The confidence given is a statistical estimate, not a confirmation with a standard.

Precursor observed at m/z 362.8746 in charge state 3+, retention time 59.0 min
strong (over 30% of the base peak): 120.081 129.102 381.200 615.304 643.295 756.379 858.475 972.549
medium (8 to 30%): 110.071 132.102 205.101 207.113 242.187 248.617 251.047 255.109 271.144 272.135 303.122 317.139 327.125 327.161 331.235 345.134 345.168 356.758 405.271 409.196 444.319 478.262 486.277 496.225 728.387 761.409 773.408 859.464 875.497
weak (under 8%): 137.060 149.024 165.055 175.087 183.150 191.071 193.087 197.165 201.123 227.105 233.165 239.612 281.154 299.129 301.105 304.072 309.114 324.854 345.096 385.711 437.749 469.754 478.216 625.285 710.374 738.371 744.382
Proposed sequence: DRHSFLKAL
Confidence: high
Close rivals: nothing close
Chemical formula: C49H79N15O13; Precursor mass error: +3.5 ppm; Explained intensity: 43%; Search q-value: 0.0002; Protein: RNA-binding protein 41 (RBM41, Q96IZ5); Location: 163-171; Organism: Homo sapiens; Observed mass: 1085.602 Da
Labelled peaks: 110.071 immonium H, 120.081 immonium F, 132.102 y1, 205.101 b3²⁺, 239.612 b4-H2O²⁺, 248.617 b4²⁺, 255.109 b2-NH3, 272.135 b2, 331.235 y3, 381.200 a3, 409.196 b3, 444.319 y4, 478.216 b4-H2O, 478.262 b8²⁺, 496.225 b4, 615.304 a5, 625.285 b5-H2O, 643.295 b5, 728.387 a6, 738.371 b6-H2O, 756.379 b6

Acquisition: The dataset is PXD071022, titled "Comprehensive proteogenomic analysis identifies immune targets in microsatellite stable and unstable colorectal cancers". Species sampled: Homo sapiens. Experimental condition: material: primary tumor tissue (colon); clinical group: colorectal adenocarcinoma; extract: HLA class I peptides (W6/32 immunoprecipitation). No protease step here; the peptides were measured undigested. MS used: Orbitrap Ascend.